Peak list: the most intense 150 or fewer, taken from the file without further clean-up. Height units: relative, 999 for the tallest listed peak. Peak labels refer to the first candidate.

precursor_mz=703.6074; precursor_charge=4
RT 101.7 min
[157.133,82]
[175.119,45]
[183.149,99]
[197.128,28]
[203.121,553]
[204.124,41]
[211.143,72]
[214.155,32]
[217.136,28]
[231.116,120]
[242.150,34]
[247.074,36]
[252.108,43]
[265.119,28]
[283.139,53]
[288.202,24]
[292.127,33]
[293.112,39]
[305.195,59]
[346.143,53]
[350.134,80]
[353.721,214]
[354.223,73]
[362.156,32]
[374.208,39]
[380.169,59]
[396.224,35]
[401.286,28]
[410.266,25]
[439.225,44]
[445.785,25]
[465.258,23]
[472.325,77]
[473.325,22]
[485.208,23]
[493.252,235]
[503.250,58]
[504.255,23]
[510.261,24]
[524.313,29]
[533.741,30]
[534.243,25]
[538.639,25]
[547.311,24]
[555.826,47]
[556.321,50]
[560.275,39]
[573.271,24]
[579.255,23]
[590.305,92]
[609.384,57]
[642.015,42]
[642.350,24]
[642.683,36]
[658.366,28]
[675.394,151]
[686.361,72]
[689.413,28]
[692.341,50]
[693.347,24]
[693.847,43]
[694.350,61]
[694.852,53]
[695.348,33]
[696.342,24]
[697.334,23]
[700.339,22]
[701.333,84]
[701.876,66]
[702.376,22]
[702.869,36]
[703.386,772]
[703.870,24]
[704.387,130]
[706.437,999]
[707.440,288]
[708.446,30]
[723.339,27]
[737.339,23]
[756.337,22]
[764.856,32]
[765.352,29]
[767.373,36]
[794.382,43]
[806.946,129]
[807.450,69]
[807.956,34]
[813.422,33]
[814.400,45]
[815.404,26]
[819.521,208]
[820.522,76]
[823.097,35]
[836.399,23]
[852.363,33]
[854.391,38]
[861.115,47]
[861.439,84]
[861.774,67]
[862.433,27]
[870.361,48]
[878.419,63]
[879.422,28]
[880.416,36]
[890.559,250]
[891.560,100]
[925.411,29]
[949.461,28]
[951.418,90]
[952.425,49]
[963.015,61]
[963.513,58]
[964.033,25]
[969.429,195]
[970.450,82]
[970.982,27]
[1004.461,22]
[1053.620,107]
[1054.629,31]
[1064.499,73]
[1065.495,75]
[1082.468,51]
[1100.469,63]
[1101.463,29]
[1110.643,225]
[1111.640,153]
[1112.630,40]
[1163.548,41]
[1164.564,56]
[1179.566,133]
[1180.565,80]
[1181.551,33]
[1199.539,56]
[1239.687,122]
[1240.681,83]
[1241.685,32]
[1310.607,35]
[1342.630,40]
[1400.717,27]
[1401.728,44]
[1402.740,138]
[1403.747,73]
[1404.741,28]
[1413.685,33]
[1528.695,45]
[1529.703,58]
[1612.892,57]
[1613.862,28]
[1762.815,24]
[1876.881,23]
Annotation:
y1: 175.119
y2: 288.202
y3: 401.286
y4: 472.325
y5: 609.384
y5^2+: 305.195
y6: 706.437
y6^2+: 353.721
y7: 819.521
y7^2+: 410.266
y8: 890.559
y8^2+: 445.785
y9: 1053.620
y10: 1110.643
y10^2+: 555.826
y11: 1239.687
y12: 1402.740
y12^2+: 701.876
y14: 1612.892
y14^2+: 806.946
y24^3+: 861.115
b2: 231.116
b3: 346.143
b11: 1100.469
b12: 1199.539
y6-NH3: 689.413
y10-NH3^2+: 547.311
b11-H2O: 1082.468
b14-H2O^2+: 696.342
a2: 203.121
PI-CO internal: 183.149
VP internal: 197.128
PI internal: 211.143
MD internal: 247.074
YE-CO internal: 265.119
GYA internal: 292.127
YE internal: 293.112
YEG internal: 350.134
PIY internal: 374.208
PIYE internal: 503.250
PIYEG internal: 560.275
PIYEGY internal: 723.339
a2 iso1: 204.124
y6^2+ iso1: 354.223
y4 iso1: 473.325
PIYE internal iso1: 504.255
y12^2+ iso1: 702.376
y6 iso1: 707.440
y6 iso2: 708.446
y14^2+ iso1: 807.450
y14^2+ iso2: 807.956
y7 iso1: 820.522
y8 iso1: 891.560
y9 iso1: 1054.629
b11 iso1: 1101.463
y10 iso1: 1111.640
y11 iso1: 1240.681
y11 iso2: 1241.685
y12 iso1: 1403.747
y12 iso2: 1404.741
Peptide: VMDSGDGVTHTVPIYEGYALPHAILR
Confidence: secure, 99%
Alternative assignments: none
Modifications: none | Molecular formula: C126H195N33O38S | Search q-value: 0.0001

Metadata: Biological source: Homo sapiens. Recorded for this sample: material: retinal pigment epithelium, organelle-enriched fraction; clinical group: early AMD (Minnesota Grading System stage 2). Enzyme used for proteolysis: trypsin. The data come from Orbitrap Fusion Lumos.